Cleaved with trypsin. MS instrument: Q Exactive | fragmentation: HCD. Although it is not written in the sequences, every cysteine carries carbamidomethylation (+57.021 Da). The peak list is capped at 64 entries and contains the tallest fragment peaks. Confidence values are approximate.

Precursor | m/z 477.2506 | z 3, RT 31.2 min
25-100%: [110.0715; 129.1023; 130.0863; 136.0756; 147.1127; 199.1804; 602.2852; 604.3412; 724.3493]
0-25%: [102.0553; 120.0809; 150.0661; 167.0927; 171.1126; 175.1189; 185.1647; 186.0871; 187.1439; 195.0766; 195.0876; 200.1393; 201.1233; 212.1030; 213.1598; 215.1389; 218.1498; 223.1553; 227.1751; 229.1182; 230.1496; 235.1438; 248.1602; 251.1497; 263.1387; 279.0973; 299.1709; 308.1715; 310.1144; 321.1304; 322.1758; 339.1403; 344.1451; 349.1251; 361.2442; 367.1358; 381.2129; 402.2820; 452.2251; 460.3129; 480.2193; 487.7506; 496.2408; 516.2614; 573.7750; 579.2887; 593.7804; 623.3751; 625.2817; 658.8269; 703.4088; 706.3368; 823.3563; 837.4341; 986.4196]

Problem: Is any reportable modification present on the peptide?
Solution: Yes, it is modified: deamidation on N4.

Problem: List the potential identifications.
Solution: LIGN(deam)GHIVEDYAK, 99%

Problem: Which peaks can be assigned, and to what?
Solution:
- 147.1127: y(1)
- 218.1498: y(2)
- 381.2129: y(3)
- 496.2408: y(4)
- 625.2817: y(5)
- 724.3493: y(6)
- 837.4341: y(7)
- 487.7506: y(8)++
- 516.2614: y(9)++
- 573.7750: y(10)++
- 602.2852: y(11)++
- 658.8269: y(12)++
- 227.1751: b(2)
- 129.1023: y(1)-H2O
- 130.0863: y(1)-NH3
- 200.1393: y(2)-H2O
- 201.1233: y(2)-NH3
- 706.3368: y(6)-H2O
- 199.1804: a(2)
- 167.0927: internal GH-CO
- 171.1126: internal IG
- 185.1647: internal IV-CO
- 195.0876: internal GH
- 213.1598: internal IV
- 223.1553: internal HI-CO
- 229.1182: internal VE
- 251.1497: internal HI
- 279.0973: internal DY
- 308.1715: internal GHI
- 310.1144: internal N(deam)GH
- 344.1451: internal VED
- 367.1358: internal GN(deam)GH
- 102.0553: immonium E
- 110.0715: immonium H
- 136.0756: immonium Y

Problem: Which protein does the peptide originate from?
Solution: Gamma-glutamyl phosphate reductase (proA, A3DC22, Acetivibrio thermocellus), residues 403 to 415.

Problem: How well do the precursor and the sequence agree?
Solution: m/z calculated: 477.2489. Resulting error: +3.5 ppm.

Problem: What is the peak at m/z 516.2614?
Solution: You are looking at y(9)++ at m/z 516.2614, which corresponds to the last 9 residues (GHIVEDYAK), charge 2+.

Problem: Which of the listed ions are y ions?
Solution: y1, y2, y3, y4, y5, y6, y7, y8, y9, y10, y11 and y12.